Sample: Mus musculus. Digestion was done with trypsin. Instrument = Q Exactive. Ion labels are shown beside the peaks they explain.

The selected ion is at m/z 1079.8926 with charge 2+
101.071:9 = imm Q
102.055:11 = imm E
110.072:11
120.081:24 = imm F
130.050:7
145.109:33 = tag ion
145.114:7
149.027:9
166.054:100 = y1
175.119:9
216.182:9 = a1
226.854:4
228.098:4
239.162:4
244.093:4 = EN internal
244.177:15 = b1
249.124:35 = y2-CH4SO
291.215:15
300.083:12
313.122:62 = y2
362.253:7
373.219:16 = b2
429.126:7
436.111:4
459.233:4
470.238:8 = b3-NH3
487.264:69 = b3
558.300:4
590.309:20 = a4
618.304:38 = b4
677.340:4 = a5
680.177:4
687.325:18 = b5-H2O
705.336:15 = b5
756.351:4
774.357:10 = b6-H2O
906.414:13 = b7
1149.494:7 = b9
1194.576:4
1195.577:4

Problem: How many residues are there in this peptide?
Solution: 17 amino acid residues.

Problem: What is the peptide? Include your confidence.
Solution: [iTRAQ4plex]-VENMSSNQDGNDS[Phospho]DEFM[Oxidation]
Assignment confidence: 0.99

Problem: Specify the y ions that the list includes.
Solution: y1 and y2.

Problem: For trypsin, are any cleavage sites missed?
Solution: Missed cleavages: none.

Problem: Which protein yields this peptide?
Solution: Coiled-coil domain-containing protein 25 (Ccdc25, Q78PG9), residues 192 to 208.